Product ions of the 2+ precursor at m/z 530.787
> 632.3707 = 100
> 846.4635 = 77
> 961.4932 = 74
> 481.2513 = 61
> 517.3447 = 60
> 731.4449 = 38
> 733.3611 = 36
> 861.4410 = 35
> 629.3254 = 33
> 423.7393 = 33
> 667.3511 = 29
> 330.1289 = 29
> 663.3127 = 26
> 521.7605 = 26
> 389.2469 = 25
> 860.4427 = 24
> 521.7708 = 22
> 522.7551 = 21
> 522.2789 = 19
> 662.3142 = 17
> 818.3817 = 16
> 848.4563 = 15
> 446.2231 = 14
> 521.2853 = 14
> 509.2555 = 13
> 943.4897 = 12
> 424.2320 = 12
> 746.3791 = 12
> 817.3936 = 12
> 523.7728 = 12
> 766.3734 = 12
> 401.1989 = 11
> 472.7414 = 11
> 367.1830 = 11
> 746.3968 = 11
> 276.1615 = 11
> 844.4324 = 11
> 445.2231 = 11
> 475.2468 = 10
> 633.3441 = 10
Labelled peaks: 632.3707 is y5, 846.4635 is y7, 961.4932 is y8, 481.2513 is y8 2+, 517.3447 is y4, 731.4449 is y6, 423.7393 is y7 2+, 330.1289 is b3, 389.2469 is y3, 521.7708 is precursor-H2O 2+, 522.2789 is precursor-NH3 2+, 943.4897 is y8-H2O, 472.7414 is y8-NH3 2+, 276.1615 is y2
ID: VDDVDKLTR
Confidence: 0.99
Not ruled out: none found
Elemental formula: C44H77N13O17; Calculated monoisotopic mass: 1059.5560 Da; Intensity explained: 56%; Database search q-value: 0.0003; Measured neutral mass: 1059.559 Da

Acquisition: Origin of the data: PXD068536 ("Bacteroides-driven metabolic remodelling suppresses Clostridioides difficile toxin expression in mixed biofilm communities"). The biological material was derived from Phocaeicola dorei CL02T00C15. Sample conditions: strain: CL02T00C15; medium: SAB+ broth. Protein cleavage by trypsin. Acquired on timsTOF Pro.